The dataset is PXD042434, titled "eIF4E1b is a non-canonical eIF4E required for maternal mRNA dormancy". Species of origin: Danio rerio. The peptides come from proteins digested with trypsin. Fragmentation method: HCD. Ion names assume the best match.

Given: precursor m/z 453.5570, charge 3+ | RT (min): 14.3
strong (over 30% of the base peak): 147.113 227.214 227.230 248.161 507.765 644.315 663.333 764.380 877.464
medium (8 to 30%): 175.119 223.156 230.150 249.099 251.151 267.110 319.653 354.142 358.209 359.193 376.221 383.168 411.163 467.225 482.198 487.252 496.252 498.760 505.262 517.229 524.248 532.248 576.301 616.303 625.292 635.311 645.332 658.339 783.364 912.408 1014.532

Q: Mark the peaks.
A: y7 at 764.380 | y8 at 877.464 | y6 at 663.333 | y2 at 248.161 | y1 at 147.113 | y12^2 at 644.315 | y9^2 at 507.765 | y12-18^2 at 635.311 | internal GSEH at 411.163 | internal SEH at 354.142 | y5 at 576.301 | y3-17 at 359.193 | y3 at 376.221 | internal HL at 251.151 | internal HL-28 at 223.156 | y4 at 505.262 | internal EH at 267.110 | internal EH-18 at 249.099 | y3-18 at 358.209 | b5 at 482.198 | y2-18 at 230.150 | b8 at 783.364 | internal SEHL at 467.225 | y9 at 1014.532 | y9-18^2 at 498.760 | y4-18 at 487.252

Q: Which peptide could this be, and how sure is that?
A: AGSEHLTSAEQTK
Confidence: firm

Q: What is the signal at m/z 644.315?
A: The annotation at m/z 644.315 is y12^2, which stands for the last 12 residues (GSEHLTSAEQTK), charge 2+.